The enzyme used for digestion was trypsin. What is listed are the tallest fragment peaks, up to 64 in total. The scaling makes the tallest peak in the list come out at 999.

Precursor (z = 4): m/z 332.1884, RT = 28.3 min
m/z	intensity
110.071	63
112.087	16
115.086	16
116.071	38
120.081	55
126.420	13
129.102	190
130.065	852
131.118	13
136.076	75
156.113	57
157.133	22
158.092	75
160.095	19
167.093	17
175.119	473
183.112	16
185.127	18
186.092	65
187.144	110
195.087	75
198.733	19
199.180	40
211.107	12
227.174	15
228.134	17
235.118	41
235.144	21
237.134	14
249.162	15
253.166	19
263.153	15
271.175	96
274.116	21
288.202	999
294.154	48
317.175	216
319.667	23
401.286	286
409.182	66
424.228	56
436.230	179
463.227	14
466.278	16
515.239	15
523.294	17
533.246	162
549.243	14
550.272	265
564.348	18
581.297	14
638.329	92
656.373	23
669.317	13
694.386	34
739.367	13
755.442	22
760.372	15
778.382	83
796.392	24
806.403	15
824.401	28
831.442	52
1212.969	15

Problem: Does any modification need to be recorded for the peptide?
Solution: The answer is no.

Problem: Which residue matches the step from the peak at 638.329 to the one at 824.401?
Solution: Subtraction gives 186.072, which matches the residue mass of tryptophan (W) (186.079).

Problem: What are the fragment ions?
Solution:
mz,ion
110.071,immonium H
112.087,immonium R-NH3
158.092,y_1-NH3
167.093,internal-GH-CO
175.119,y_1
195.087,internal-GH
199.180,internal-II-CO
227.174,internal-II
237.134,internal-HV
271.175,y_2-NH3
288.202,y_2
294.154,internal-GHV
319.667,b_6++
401.286,y_3
409.182,internal-GHVD
424.228,b_4
463.227,b_8++
523.294,b_5
638.329,b_6
806.403,b_7-H2O
824.401,b_7

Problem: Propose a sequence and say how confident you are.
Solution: TKGHVDWTIIR
Estimated confidence: near certain, 99%

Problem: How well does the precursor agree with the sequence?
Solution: The calculated m/z comes out at 332.1886, for an error of -0.5 ppm.

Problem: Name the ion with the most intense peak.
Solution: The annotation at m/z 288.202 is y_2, which stands for the last 2 residues (IR), charge 1+.